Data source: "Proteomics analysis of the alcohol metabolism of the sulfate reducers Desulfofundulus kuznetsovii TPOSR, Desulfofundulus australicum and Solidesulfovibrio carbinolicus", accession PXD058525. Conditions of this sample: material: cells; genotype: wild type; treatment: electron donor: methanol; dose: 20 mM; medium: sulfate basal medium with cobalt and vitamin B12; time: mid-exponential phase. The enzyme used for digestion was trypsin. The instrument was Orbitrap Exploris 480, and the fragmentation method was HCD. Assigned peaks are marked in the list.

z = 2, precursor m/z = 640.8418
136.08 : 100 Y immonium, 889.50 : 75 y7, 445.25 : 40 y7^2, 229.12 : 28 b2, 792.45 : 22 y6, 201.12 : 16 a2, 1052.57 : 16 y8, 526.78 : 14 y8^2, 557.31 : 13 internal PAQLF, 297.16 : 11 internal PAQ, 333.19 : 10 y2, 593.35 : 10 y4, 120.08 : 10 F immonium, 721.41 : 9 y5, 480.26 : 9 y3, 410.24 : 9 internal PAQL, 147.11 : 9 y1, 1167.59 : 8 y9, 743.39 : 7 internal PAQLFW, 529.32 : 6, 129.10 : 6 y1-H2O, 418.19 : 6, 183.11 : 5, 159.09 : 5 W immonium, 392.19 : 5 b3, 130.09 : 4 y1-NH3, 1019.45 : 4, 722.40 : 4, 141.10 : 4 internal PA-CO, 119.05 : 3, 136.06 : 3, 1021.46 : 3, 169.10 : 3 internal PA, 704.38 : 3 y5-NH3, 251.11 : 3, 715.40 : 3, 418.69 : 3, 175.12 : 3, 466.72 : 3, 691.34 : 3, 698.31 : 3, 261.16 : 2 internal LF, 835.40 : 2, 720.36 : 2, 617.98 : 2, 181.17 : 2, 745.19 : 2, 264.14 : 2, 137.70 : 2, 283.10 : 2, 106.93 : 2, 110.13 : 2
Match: LDYPAQLFWK [0.99]
PTMs: none; Precursor mass error: +7.0 ppm; Intensity explained: 86%; Bonds covered: 9 of 9; Protein: 23S rRNA (Uracil(1939)-C(5))-methyltransferase RlmD (C3Y92_16570, A0A4P6HTI2); Neutral mass: 1279.669 Da; Order not fixed by the main ion series: none